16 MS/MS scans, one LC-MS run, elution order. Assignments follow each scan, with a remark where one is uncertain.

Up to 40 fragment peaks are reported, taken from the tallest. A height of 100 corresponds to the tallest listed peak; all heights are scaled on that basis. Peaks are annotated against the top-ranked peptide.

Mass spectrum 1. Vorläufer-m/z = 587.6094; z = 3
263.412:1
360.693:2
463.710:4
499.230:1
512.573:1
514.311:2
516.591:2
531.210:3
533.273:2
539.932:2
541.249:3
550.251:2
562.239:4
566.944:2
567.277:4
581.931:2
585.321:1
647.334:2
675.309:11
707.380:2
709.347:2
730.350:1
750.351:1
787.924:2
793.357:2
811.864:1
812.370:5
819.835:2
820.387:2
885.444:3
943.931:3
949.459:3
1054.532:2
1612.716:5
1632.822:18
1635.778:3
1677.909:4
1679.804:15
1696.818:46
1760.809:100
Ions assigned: 949.459 -> y(7), 562.239 -> b(4), 675.309 -> b(5) +L, 812.370 -> b(6) +H, 463.710 -> b(7) 2+ +N, 514.311 -> y(4)-CH4SO, 581.931 -> precursor-NH3 3+, 1760.809 -> precursor
Candidate: RM(ox)EELHNQEM(ox)QKR (90%)
Modified residues: oxidation on M2 and oxidation on M10
Bonds covered: 4 of 12
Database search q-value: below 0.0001

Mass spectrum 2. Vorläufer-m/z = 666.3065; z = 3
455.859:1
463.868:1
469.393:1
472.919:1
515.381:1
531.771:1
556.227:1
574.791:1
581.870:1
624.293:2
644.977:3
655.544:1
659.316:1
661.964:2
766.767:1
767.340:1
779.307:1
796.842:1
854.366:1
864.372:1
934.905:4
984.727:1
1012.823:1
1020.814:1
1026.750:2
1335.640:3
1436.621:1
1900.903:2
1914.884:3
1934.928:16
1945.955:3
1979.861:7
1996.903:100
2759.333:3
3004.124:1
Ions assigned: 767.340 -> y(7), 854.366 -> y(8) +S, 934.905 -> y(16) 2+, 556.227 -> y(10)-H2O 2+, 644.977 -> precursor-CH4SO 3+, 1996.903 -> precursor
Candidate: KPDREEIQM(ox)SNM(ox)GSNTK (60%)

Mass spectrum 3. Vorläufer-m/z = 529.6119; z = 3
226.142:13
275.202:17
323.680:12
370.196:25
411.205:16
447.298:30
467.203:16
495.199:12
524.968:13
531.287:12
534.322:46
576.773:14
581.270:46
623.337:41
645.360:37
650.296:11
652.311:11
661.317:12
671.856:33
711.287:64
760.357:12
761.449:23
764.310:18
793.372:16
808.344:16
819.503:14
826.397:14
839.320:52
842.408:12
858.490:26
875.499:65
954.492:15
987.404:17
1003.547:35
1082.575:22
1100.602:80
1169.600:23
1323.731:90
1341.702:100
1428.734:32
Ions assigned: 447.298 -> y(4), 534.322 -> y(5) +S, 761.449 -> y(7) +VQ, 875.499 -> y(9) +GG, 1003.547 -> y(11) +GA, 1100.602 -> y(12) +P, 1341.702 -> y(15) +PGS, 1428.734 -> y(16) +S, 645.360 -> y(6)-NH3, 1082.575 -> y(12)-H2O, 808.344 -> b(11)-H2O
Candidate: TGSPGSPGAGGVQSTAKK (90%)
Modified residues: none
Bonds covered: 8 of 17
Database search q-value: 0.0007

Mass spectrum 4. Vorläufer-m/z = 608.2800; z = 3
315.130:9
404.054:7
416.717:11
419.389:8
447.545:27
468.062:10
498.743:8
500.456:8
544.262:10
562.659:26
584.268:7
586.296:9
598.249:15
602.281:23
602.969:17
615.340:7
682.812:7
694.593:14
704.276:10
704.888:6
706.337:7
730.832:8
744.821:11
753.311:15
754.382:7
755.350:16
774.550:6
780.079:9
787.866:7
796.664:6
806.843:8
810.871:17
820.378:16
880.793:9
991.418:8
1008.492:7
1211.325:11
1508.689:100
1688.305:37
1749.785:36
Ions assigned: 706.337 -> y(11) 2+, 1508.689 -> y(12) +P, 315.130 -> b(3) +GQE, 810.871 -> y(13)-NH3 2+, 602.281 -> precursor-H2O 3+
Candidate: GQEPQM(ox)KETIM(ox)NQEK (60%)

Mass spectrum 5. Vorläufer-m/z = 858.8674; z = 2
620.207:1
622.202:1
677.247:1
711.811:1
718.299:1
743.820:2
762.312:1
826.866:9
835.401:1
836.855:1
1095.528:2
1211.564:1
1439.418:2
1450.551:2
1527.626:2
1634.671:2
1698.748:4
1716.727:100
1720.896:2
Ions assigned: 835.401 -> y(8), 1095.528 -> y(10) +LM(ox), 743.820 -> y(13) 2+ +M(ox)ED, 622.202 -> b(5), 826.866 -> precursor-CH4SO 2+, 1716.727 -> precursor
Candidate: TEM(ox)EDLM(ox)SSKDDVGK (60%)

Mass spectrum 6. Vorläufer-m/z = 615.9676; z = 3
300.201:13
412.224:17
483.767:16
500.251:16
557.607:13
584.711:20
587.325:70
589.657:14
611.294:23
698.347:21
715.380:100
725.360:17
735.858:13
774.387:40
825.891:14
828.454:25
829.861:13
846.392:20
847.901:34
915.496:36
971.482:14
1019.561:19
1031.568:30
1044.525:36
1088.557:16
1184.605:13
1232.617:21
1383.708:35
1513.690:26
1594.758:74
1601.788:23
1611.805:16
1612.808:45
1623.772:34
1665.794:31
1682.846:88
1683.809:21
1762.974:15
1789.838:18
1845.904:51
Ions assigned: 1019.561 -> y(8), 1383.708 -> y(11) +SNY, 1611.805 -> y(13) +NN, 1682.846 -> y(14) +A, 1594.758 -> y(13)-NH3, 1665.794 -> y(14)-NH3
Candidate: YANNSNYKNDVM(ox)IRK (90%)
Modified residues: oxidation on M12
Bonds covered: 4 of 14
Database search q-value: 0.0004

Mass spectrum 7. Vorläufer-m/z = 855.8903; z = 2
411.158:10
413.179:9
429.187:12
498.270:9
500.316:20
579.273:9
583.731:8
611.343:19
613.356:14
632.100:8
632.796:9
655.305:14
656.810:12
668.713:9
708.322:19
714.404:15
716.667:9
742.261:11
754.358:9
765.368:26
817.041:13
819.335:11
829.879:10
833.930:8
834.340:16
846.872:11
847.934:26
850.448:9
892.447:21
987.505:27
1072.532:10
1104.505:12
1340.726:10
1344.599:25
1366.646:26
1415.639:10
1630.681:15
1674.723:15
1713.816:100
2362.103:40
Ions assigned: 892.447 -> y(8), 632.796 -> y(12) 2+, 819.335 -> b(8), 846.872 -> precursor-H2O 2+
Candidate: (pyro)-QAYTGNNSSQIQAAM(ox)K (60%)

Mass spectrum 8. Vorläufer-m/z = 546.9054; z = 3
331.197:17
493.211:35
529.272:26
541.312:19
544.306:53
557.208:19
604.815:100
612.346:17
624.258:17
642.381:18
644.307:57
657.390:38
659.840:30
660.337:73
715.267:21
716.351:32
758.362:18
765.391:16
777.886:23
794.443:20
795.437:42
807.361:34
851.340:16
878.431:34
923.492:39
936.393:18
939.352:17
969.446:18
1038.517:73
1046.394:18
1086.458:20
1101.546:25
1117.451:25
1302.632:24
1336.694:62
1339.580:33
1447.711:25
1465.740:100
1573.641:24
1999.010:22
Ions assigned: 529.272 -> y(5), 644.307 -> y(6) +D, 807.361 -> y(7) +Y, 557.208 -> b(4), 493.211 -> b(4)-CH4SO
Candidate: M(ox)VYM(ox)FQYDSTHGK (90%)
Modified residues: oxidation on M1 and oxidation on M4
Bonds covered: 4 of 12
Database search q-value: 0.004
Another precursor seems to contribute: SSEQGLDEHINVSPK (3+, m/z 547.27): 331.197 -> y(3), 544.306 -> y(5), 657.390 -> y(6), 923.492 -> y(8), 1038.517 -> y(9), 1336.694 -> y(12)

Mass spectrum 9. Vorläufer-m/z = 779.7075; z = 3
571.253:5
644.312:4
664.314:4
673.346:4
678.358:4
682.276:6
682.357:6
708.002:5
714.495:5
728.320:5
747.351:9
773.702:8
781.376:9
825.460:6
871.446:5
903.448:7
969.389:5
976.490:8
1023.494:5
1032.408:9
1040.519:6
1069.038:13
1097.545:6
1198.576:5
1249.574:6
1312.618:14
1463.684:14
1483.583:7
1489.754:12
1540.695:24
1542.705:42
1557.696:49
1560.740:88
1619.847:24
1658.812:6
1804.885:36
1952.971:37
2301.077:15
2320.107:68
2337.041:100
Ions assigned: 1804.885 -> y(17), 976.490 -> y(18) 2+ +F, 1040.519 -> y(19) 2+ +Q, 1069.038 -> y(20) 2+ +G, 1249.574 -> b(12), 773.702 -> precursor-H2O 3+
Candidate: EAGQFGQGVHHTLEQAGKEADK (60%)

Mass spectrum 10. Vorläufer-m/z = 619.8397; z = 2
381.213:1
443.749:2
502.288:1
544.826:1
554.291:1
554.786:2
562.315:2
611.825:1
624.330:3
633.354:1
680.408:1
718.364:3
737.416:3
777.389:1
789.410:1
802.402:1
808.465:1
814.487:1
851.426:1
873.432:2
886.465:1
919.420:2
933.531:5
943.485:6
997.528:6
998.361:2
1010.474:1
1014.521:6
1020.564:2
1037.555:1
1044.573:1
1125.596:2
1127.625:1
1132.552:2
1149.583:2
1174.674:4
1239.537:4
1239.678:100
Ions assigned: 381.213 -> y(3) +YAK, 624.330 -> y(5) +KD, 737.416 -> y(6) +L, 997.528 -> y(8) +M(ox)I, 1125.596 -> y(9) +Q, 933.531 -> y(8)-CH4SO, 554.291 -> y(9)-H2O 2+, 554.786 -> y(9)-NH3 2+
Candidate: LQM(ox)ILKDYAK (90%)
Modified residues: oxidation on M3
Bonds covered: 5 of 9
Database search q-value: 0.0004

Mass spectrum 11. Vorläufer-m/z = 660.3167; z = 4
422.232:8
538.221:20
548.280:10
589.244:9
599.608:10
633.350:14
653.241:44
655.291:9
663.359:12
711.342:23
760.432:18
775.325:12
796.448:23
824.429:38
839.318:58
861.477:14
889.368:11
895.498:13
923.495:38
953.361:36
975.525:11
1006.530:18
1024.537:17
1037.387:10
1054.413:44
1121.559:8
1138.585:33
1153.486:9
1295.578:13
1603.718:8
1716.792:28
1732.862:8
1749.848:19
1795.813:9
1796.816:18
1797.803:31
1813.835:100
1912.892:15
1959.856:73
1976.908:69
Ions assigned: 538.221 -> y(4), 653.241 -> y(5) +D, 839.318 -> y(6) +W, 953.361 -> y(7) +N, 1054.413 -> y(8) +T, 1603.718 -> y(13), 589.244 -> y(5)-CH4SO, 775.325 -> y(6)-CH4SO, 889.368 -> y(7)-CH4SO, 1037.387 -> y(8)-NH3
Candidate: GMLTLKYPMEHGIITNWDDM(ox)EK (90%)
Modified residues: oxidation on M20
Bonds covered: 6 of 21
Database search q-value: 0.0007

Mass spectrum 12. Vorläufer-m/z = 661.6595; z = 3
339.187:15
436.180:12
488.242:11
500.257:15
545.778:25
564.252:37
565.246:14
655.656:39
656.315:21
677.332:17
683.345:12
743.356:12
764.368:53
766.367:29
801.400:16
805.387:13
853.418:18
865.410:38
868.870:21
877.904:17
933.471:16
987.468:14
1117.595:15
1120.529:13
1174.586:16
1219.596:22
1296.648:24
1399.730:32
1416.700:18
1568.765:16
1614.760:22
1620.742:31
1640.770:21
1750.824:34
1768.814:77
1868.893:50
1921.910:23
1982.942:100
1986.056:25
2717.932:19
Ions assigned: 564.252 -> y(4), 677.332 -> y(5) +L, 764.368 -> y(6) +S, 865.410 -> y(7) +T, 1568.765 -> y(12), 1768.814 -> y(14) +AE, 1219.596 -> b(10), 500.257 -> y(4)-CH4SO, 1750.824 -> y(14)-H2O, 655.656 -> precursor-H2O 3+, 1982.942 -> precursor
Candidate: LTAEKLM(ox)EWTSLQNM(ox)R (90%)
Modified residues: oxidation on M7 and oxidation on M15
Bonds covered: 6 of 15
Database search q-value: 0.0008

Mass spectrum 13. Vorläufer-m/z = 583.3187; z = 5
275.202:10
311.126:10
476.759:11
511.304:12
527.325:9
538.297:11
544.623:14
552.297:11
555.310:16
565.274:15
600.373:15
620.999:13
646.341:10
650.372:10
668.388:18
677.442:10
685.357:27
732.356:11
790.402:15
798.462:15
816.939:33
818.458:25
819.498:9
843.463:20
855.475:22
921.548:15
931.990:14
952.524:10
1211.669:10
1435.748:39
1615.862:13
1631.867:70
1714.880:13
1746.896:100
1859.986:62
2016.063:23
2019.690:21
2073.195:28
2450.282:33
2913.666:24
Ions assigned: 1211.669 -> y(10), 1435.748 -> y(12) +HS, 1631.867 -> y(14) +PV, 544.623 -> y(14) 3+, 1746.896 -> y(15) +D, 1859.986 -> y(16) +I, 2016.063 -> y(18) +GV, 555.310 -> b(5), 668.388 -> b(6) +I
Candidate: LLEAQIATGGVIDPVHSHRVPVDVAYR (90%)
Modified residues: none
Bonds covered: 8 of 26
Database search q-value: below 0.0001

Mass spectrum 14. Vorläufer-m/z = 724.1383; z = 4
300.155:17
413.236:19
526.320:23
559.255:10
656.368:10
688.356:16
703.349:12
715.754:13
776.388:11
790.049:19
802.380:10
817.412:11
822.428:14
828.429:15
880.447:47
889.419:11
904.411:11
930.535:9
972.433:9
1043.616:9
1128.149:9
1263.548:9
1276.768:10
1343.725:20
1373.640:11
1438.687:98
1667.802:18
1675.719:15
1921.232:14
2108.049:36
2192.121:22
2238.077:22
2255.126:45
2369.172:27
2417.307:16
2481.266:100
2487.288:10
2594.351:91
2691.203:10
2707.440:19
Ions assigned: 880.447 -> y(7), 1438.687 -> y(12), 776.388 -> y(13) 2+ +L, 2108.049 -> y(18), 703.349 -> y(18) 3+, 2255.126 -> y(19) +F, 2481.266 -> y(21) +LI, 2594.351 -> y(22) +I, 2707.440 -> y(23) +I, 300.155 -> b(3) +DAI, 413.236 -> b(4) +I, 526.320 -> b(5) +L, 889.419 -> y(15)-NH3 2+, 2238.077 -> y(19)-NH3, 559.255 -> int(PDAM(ox)K)
Candidate: DAIILIFANKQDLPDAM(ox)KPHEIQEK (90%)
Modified residues: oxidation on M17
Bonds covered: 9 of 24
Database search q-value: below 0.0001

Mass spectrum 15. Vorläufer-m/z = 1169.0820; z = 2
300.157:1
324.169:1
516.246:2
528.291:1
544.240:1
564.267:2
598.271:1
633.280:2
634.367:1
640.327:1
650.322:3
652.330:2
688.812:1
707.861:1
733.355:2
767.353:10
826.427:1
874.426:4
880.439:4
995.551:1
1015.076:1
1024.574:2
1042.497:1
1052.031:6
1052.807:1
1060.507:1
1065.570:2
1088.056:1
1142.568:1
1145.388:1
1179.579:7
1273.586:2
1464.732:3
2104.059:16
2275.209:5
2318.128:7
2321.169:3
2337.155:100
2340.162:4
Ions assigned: 652.330 -> y(6), 767.353 -> y(7) +D, 880.439 -> y(8) +I, 1179.579 -> y(11) +DAL, 1052.031 -> y(20) 2+, 633.280 -> b(6), 874.426 -> b(8) +QL, 1273.586 -> b(12), 544.240 -> b(5)-H2O, 1042.497 -> b(10)-NH3, 2337.155 -> precursor
Candidate: YAPTEAQLNAVDALIDSM(ox)SLAK (90%)
Modified residues: oxidation on M18
Bonds covered: 8 of 21
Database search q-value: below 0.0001

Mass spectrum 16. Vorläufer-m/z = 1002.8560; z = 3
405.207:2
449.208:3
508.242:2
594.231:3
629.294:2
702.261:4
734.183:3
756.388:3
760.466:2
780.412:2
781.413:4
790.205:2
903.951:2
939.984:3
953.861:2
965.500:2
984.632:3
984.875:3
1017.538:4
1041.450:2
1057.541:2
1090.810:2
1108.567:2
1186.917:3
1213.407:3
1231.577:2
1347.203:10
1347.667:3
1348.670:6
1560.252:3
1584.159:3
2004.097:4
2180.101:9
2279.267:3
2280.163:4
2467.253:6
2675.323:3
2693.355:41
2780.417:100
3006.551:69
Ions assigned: 780.412 -> y(6), 903.951 -> y(17) 2+, 2180.101 -> y(20) +M(ox)LL, 2467.253 -> y(23) +STV, 2693.355 -> y(25) +PE, 1347.203 -> y(25) 2+, 2780.417 -> y(26) +S, 2675.323 -> y(25)-H2O, 3006.551 -> precursor
Candidate: LISPESTVM(ox)LLEAQAATGGIIDPHRNEK (60%)

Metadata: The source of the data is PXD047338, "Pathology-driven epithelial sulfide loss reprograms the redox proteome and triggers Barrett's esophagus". The sample originates from Homo sapiens. The study examines protein persulfidation and total proteome changes in esophageal epithelium across healthy squamous, reflux-exposed (GERD) and metaplastic (Barrett's esophagus) tissue from patients. Experimental models altering hydrogen sulfide levels are also used. Sample conditions: material: esophageal biopsy. Enzymatic digestion was performed using trypsin. The instrument was timsTOF Pro 2.